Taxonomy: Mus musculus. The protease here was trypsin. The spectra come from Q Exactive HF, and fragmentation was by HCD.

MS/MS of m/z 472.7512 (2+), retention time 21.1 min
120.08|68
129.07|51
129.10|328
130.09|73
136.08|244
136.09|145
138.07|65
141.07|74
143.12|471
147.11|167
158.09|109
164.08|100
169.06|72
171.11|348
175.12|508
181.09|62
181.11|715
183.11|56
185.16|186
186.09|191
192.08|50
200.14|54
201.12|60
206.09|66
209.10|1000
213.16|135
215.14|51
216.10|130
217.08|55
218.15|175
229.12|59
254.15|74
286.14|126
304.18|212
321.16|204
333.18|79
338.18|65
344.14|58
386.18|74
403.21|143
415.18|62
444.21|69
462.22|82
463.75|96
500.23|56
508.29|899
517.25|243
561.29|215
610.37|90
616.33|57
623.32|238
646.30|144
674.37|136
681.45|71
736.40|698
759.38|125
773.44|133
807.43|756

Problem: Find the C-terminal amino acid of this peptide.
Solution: Arginine, symbol R.

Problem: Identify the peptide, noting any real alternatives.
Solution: HALDGLYR, 0.99

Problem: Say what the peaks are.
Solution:
175.12	y1
338.18	y2
508.29	y4
623.32	y5
736.40	y6
807.43	y7
209.10	b2
158.09	y1-NH3
321.16	y2-NH3
304.18	b3-H2O
181.11	a2
463.75	precursor-H2O^2
143.12	internal GL-CO
171.11	internal GL
201.12	internal LD-CO
229.12	internal LD
286.14	internal LDG
136.08	immonium Y